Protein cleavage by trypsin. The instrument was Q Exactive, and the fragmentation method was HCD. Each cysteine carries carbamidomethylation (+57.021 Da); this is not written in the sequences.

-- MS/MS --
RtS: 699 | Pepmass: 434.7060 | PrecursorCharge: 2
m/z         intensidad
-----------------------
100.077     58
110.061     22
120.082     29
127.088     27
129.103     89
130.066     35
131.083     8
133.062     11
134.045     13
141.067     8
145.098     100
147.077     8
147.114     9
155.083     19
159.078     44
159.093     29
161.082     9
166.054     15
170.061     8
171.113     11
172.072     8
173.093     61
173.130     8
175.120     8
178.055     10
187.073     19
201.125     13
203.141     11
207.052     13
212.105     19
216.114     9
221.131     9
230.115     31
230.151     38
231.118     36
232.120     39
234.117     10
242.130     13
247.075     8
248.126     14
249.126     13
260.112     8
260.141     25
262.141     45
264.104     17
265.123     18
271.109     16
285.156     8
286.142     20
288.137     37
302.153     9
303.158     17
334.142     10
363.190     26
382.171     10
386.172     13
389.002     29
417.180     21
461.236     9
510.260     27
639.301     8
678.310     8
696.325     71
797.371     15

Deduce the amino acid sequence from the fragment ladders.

Precursor (2+) at m/z 434.7060: neutral mass 867.397 Da.

The y series is read from the C-terminus and starts from water plus a proton (19.018):
y1 134.045: +115.027 = D
y2 262.141: +128.096 = K
y3 363.190: +101.049 = T
y4 510.260: +147.070 = F
y5 639.301: +129.041 = E
y6 696.325: +57.024 = G
y7 797.371: +101.046 = T
Last y -> MH+ (whole peptide): 71.03 = A

The b ions, taken from the N-terminus, build up from a proton (1.007):
b2 173.093: +172.086 = tentatively A + T, order unknown
b3 230.115: +57.022 = G

Matched to ATGEFTKD, 867.397 Da calc.

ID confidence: 0.99
Labelled peaks:
m/z 120.082: immonium F
m/z 134.045: y1
m/z 145.098: a2
m/z 155.083: b2-H2O
m/z 173.093: b2
m/z 212.105: b3-H2O
m/z 230.115: b3
m/z 262.141: y2
m/z 334.142: internal GEF
m/z 363.190: y3
m/z 510.260: y4
m/z 639.301: y5
m/z 678.310: y6-H2O
m/z 696.325: y6
m/z 797.371: y7